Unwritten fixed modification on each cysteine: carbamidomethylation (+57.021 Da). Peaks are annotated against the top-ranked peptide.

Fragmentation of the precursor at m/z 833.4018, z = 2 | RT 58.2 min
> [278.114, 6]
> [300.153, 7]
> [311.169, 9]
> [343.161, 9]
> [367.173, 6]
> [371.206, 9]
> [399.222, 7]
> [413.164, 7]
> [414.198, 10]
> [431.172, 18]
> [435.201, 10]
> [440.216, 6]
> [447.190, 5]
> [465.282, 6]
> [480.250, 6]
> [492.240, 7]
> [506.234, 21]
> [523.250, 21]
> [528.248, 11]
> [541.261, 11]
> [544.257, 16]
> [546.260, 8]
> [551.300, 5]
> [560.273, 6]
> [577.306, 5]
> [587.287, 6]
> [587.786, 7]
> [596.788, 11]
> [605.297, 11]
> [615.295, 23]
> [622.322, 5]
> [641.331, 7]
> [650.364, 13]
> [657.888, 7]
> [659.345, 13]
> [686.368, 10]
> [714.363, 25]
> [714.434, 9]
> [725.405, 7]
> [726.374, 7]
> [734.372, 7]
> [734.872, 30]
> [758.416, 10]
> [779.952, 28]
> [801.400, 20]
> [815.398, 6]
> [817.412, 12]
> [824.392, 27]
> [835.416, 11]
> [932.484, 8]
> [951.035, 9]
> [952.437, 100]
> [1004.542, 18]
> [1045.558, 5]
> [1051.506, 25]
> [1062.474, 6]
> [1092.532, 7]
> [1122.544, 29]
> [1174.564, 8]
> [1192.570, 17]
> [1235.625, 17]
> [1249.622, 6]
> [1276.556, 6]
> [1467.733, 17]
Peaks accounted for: 367.173 b3-CH4SO; 371.206 int WLA; 413.164 b3-H2O; 431.172 b3; 492.240 y4; 544.257 b4; 551.300 b5-CH4SO; 615.295 b5; 650.364 b6-CH4SO; 686.368 a6; 714.363 b6; 801.400 precursor-CH4SO²⁺; 824.392 precursor-H2O²⁺; 952.437 y8; 1051.506 y9; 1122.544 y10; 1174.564 b10; 1235.625 y11
Peptide candidates:
* M[Oxidation]PWLAVPFTDSETR (90%)
Mods: oxidation on M1
Molecular formula: C75H112N18O23S
Explained intensity: 44%
Cleavages seen: 5 of 13
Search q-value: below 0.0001
Precursor neutral mass: 1664.789 Da
Stretches of unproven order: M1-W3, P7-D10, S11-R14

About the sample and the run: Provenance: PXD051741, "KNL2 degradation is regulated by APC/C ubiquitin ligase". Species: Arabidopsis thaliana. Protease for the digest: trypsin. MS/MS acquired on maXis.